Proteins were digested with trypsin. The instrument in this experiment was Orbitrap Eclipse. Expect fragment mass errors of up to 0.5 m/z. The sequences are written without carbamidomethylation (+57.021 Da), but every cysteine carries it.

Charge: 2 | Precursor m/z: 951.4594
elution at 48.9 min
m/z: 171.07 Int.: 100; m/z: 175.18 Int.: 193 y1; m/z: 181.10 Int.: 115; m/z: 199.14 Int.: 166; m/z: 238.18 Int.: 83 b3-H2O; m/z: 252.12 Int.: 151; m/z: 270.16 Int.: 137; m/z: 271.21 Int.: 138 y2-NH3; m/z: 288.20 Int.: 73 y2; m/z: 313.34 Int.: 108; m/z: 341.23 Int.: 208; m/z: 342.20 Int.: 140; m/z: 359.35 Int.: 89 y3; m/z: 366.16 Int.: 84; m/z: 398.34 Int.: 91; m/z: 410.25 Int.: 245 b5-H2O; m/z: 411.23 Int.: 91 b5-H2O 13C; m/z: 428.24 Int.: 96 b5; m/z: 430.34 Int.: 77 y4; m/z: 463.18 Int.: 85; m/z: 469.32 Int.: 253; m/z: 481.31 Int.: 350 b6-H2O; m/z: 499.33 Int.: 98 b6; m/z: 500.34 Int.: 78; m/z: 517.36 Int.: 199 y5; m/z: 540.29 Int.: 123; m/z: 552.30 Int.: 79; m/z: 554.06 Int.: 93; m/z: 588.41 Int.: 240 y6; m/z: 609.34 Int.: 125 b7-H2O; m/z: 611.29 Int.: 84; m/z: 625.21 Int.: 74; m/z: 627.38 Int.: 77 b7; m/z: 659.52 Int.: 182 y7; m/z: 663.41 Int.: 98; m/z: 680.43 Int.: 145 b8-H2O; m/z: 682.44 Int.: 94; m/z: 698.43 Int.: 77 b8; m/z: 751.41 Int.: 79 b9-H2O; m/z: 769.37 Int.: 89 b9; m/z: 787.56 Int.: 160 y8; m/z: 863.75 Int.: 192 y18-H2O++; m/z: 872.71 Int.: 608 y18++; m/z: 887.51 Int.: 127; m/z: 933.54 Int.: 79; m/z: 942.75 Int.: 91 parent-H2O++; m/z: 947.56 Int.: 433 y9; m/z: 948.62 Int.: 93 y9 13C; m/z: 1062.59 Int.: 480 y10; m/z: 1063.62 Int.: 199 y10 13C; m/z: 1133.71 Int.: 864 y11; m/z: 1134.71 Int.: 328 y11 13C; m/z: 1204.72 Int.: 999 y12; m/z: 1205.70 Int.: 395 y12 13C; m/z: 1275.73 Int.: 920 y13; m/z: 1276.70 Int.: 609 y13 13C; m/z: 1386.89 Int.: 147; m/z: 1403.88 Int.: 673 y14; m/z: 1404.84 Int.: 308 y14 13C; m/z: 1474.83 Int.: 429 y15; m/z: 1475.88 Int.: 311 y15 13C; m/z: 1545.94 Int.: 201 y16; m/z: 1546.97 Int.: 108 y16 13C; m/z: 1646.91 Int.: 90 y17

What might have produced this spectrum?
GTPTAAQAAADCQAASAALR (0.99)

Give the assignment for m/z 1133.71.
The ion at m/z 1133.71 is y11, corresponding to the last 11 residues (ADCQAASAALR), charge 1+.

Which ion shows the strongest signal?
The identity of the m/z 1204.72 peak is y12: the last 12 residues (AADCQAASAALR), charge 1+.

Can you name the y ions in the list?
y1, y2, y3, y4, y5, y6, y7, y8, y9, y10, y11, y12, y13, y14, y15, y16, y17 and y18.

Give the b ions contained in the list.
b5, b6, b7, b8 and b9.